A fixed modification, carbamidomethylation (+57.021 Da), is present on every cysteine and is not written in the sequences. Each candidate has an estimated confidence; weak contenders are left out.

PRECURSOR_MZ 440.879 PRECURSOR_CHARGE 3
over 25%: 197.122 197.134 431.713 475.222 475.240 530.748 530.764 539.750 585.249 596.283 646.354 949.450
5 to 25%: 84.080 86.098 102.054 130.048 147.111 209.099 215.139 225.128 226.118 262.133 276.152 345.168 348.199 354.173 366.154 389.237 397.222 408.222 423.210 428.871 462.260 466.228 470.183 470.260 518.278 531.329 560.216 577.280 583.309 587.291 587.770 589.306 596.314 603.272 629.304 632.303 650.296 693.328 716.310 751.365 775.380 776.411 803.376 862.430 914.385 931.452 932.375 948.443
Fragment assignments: 147.111 (y1), 531.329 (y4), 646.354 (y5), 775.380 (y6), 862.430 (y7), 431.713 (y7++), 949.450 (y8), 475.240 (y8++), 539.750 (y9++), 587.770 (b10++), 423.210 (y7-NH3++), 931.452 (y8-H2O), 466.228 (y8-H2O++), 530.748 (y9-H2O++), 587.291 (y10-H2O++), 354.173 (b3-H2O), 102.054 (a1), 215.139 (a2), 84.080 (imm K-NH3), 86.098 (imm L/I)
Best candidate: ELESSEDRLDK, near certain, 99%
Matched intensity: 45% | Protein's organism: Homo sapiens

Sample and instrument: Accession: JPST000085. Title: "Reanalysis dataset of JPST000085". Sample: Homo sapiens. The sample: strain: 585A1 induced pluripotent stem cell line; material: cells. The enzyme used for digestion was trypsin. The spectra were recorded on TripleTOF 5600.